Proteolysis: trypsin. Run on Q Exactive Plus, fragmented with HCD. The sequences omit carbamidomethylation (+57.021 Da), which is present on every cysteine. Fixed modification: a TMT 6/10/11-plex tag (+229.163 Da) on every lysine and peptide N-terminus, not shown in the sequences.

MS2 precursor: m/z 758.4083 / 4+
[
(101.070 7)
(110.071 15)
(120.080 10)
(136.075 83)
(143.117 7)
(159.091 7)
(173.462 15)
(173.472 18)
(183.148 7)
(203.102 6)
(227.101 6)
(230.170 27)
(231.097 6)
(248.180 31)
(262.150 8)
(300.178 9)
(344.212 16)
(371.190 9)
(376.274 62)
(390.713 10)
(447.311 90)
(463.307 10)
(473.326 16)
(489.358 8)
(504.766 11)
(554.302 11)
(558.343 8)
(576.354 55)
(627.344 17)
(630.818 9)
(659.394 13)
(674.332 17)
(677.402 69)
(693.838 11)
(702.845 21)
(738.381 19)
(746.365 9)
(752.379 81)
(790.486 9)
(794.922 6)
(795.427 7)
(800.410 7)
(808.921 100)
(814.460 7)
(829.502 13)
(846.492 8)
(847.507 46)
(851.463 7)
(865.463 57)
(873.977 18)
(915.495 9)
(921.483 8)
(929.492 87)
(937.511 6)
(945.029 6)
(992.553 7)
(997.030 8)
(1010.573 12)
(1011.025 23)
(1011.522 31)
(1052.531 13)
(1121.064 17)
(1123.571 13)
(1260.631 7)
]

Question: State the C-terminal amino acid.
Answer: Residue: lysine (K).

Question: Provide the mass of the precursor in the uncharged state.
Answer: M = (m/z − 1.00728) × 4 = 3029.604 Da.

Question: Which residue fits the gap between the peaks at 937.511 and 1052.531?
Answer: The gap is 115.020, which matches aspartate (D), residue mass 115.027.

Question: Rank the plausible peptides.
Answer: NPWPNVDAHSGVLLQYYGLTEAK (very high)

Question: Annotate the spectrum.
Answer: y1 (376.274), y2 (447.311), y3 (576.354), y4 (677.402), y5 (790.486), y6 (847.507), y7 (1010.573), b1 (344.212), b3 (627.344), b6 (937.511), b7 (1052.531), b8 (1123.571), b9 (1260.631), b9²⁺ (630.818), b10²⁺ (674.332), b11²⁺ (702.845), b12²⁺ (752.379), b13²⁺ (808.921), b14²⁺ (865.463), b15²⁺ (929.492), b16²⁺ (1011.025), b18²⁺ (1121.064), y3-H2O (558.343), y4-H2O (659.394), y6-H2O (829.502), y7-H2O (992.553), b11-H2O²⁺ (693.838), b13-NH3²⁺ (800.410), internal-TE-CO (203.102), internal-TE (231.097), immonium Q (101.070), immonium H (110.071), immonium Y (136.075), immonium W (159.091), cleaved tag (230.170), b16²⁺ iso1 (1011.522)

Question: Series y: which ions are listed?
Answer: y1, y2, y3, y4, y5, y6 and y7.

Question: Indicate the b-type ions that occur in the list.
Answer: b1, b3, b6, b7, b8, b9, b10, b11, b12, b13, b14, b15, b16 and b18.

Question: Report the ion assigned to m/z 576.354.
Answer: m/z 576.354 = y3; the last 3 residues (EAK), charge 1+.

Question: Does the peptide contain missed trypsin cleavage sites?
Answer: None.